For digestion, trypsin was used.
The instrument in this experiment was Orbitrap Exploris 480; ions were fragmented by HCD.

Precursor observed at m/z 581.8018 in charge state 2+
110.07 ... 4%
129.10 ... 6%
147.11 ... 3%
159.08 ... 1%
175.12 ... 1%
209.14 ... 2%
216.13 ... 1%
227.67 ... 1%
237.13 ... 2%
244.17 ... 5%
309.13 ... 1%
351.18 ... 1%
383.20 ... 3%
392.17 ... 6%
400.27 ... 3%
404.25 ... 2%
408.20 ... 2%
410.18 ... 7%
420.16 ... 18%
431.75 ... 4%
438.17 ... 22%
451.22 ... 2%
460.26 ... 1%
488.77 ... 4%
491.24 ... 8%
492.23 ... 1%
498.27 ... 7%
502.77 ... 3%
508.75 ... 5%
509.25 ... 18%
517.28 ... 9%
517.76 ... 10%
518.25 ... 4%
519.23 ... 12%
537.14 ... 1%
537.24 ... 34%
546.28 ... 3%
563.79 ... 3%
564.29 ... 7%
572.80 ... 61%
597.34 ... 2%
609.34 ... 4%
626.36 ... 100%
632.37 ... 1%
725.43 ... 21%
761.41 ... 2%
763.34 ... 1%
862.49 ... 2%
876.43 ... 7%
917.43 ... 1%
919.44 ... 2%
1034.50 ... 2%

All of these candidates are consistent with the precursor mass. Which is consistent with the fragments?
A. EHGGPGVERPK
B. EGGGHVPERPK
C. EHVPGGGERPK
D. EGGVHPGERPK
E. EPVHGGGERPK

Option B. How many b and y ions does each candidate match? 7 for A, 15 for B, 7 for C, 9 for D and 7 for E.

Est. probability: 0.99
Peaks accounted for: 110.07 [immonium H]; 129.10 [y1-H2O]; 147.11 [y1]; 159.08 [a2]; 209.14 [internal-HV-CO]; 237.13 [internal-HV]; 244.17 [y2]; 309.13 [internal-GGGH]; 351.18 [internal-GGHV]; 383.20 [internal-PER]; 400.27 [y3]; 410.18 [a5]; 420.16 [b5-H2O]; 431.75 [y7²⁺]; 438.17 [b5]; 451.22 [b9-H2O²⁺]; 460.26 [y8²⁺]; 488.77 [y9²⁺]; 508.75 [b10²⁺]; 509.25 [a6]; 517.28 [y10²⁺]; 519.23 [b6-H2O]; 537.24 [b6]; 572.80 [prec-H2O²⁺]; 609.34 [y5-NH3]; 626.36 [y5]; 725.43 [y6]; 763.34 [b8]; 862.49 [y7]; 919.44 [b9]